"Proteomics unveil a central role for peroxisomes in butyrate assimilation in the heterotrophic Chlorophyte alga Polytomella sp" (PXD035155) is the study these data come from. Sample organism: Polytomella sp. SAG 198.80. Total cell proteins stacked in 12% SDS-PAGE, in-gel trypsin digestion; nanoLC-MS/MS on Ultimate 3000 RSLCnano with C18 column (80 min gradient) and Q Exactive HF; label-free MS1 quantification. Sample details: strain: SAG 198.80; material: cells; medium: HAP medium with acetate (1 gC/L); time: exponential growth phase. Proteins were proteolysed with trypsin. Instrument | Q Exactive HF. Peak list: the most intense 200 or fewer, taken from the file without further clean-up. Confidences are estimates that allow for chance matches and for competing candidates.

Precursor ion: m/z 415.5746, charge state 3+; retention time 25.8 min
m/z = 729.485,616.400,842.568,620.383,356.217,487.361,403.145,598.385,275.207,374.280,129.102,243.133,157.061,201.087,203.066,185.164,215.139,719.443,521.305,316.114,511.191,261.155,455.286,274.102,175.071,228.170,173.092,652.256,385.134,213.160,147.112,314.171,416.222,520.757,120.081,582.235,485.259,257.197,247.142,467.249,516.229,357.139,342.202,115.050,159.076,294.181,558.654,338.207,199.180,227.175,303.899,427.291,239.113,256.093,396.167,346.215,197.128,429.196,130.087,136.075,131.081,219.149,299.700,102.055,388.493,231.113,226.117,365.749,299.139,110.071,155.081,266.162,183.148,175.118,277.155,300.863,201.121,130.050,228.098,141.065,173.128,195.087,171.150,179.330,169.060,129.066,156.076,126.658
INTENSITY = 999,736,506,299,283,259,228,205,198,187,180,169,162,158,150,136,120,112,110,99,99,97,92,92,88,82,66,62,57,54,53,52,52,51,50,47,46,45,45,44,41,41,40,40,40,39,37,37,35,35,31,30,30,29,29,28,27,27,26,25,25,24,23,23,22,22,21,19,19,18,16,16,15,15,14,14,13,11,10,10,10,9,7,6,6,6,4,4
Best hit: SDAEILEIVKK
Confidence: high, 99%
Mods: none
Error: -0.3 ppm
Backbone bonds with an ion: 8 of 10
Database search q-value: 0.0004
Protein match: S-adenosylmethionine synthase (PPAR00522_LOCUS7771, A0A7S0YBR9)
Observed mass: 1243.702 Da
Order taken from the database: S1-D2, I8-V9
Assigned peaks:
| m/z | ion |
|---|---|
| 147.11 | y1 |
| 275.21 | y2 |
| 487.36 | y4 |
| 616.40 | y5 |
| 729.49 | y6 |
| 842.57 | y7 |
| 203.07 | b2 |
| 274.10 | b3 |
| 403.15 | b4 |
| 516.23 | b5 |
| 129.10 | y1-18 |
| 130.09 | y1-17 |
| 257.20 | y2-18 |
| 598.39 | y5-18 |
| 299.70 | y5-18^2+ |
| 256.09 | b3-18 |
| 385.13 | b4-18 |
| 175.07 | a2 |
| 173.09 | AE-28 internal |
| 185.16 | IV-28 internal |
| 199.18 | IL-28 internal |
| 201.09 | AE internal |
| 213.16 | IV internal |
| 215.14 | EI-28 internal |
| 227.18 | IL internal |
| 228.17 | VK internal |
| 243.13 | EI internal |
| 314.17 | AEI internal |
| 316.11 | DAE internal |
| 338.21 | EIL-18 internal |
| 342.20 | EIV internal |
| 356.22 | EIL internal |
| 429.20 | DAEI internal |
| 455.29 | LEIV internal |
| 485.26 | EILE internal |
| 102.06 | immonium E |